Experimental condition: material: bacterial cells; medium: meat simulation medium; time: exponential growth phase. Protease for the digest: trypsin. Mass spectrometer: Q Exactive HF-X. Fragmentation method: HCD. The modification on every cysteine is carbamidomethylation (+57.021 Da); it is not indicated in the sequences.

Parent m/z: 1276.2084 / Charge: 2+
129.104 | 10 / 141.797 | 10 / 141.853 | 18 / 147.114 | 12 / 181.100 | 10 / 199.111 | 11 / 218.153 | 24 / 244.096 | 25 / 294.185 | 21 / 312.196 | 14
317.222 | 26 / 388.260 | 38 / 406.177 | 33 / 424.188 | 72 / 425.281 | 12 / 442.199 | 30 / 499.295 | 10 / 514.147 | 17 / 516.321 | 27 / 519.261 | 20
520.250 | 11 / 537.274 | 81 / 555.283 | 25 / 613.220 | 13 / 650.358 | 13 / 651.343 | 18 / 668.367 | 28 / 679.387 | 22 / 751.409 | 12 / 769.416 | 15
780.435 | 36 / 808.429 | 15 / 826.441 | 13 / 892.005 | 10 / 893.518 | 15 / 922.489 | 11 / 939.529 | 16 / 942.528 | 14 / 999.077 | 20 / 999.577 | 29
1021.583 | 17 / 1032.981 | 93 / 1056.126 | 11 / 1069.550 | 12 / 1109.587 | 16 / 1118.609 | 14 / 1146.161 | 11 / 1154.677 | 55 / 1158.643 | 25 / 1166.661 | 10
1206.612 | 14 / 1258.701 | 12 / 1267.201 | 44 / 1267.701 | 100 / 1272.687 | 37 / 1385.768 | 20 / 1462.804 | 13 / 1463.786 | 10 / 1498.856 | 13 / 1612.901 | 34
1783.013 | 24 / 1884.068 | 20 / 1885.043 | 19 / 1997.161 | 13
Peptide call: ENPTILTGINLINHQITYQAVAK (0.90)
PTMs: none | Formula: C114H187N31O35 | Precursor mass error: +8.5 ppm | Matched intensity: 79% | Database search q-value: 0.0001 | Protein match: Alanine dehydrogenase (ald, A0AAW9JKQ8) | Position in protein: 335-357 | Taxon: Carnobacterium maltaromaticum | Measured neutral mass: 2550.402 Da | Order not shown by the fragments: E1-N2, P3-T4
Interpreted peaks: y1 (147.114), y2 (218.153), y3 (317.222), y4 (388.260), y5 (516.321), y6 (679.387), y7 (780.435), y8 (893.518), y9 (1021.583), y10 (1158.643), y11 (1272.687), y12 (1385.768), y13 (1498.856), y14 (1612.901), y16 (1783.013), y16(2+) (892.005), y17 (1884.068), y17(2+) (942.528), y18 (1997.161), y18(2+) (999.077), y21(2+) (1154.677), b2 (244.096), b4 (442.199), b5 (555.283), b6 (668.367), b7 (769.416), b8 (826.441), b9 (939.529), b11 (1166.661), y1-18 (129.104), y5-17 (499.295), y21-17(2+) (1146.161), b4-18 (424.188), b5-18 (537.274), b6-18 (650.358), b6-17 (651.343), b7-18 (751.409), b8-18 (808.429), b9-17 (922.489), b20-17(2+) (1109.587), p-18(2+) (1267.201), p-17(2+) (1267.701), int PT-18 (181.100), int PT (199.111), int PTI-18 (294.185), int PTI (312.196), int PTIL (425.281), y18(2+)+i (999.577)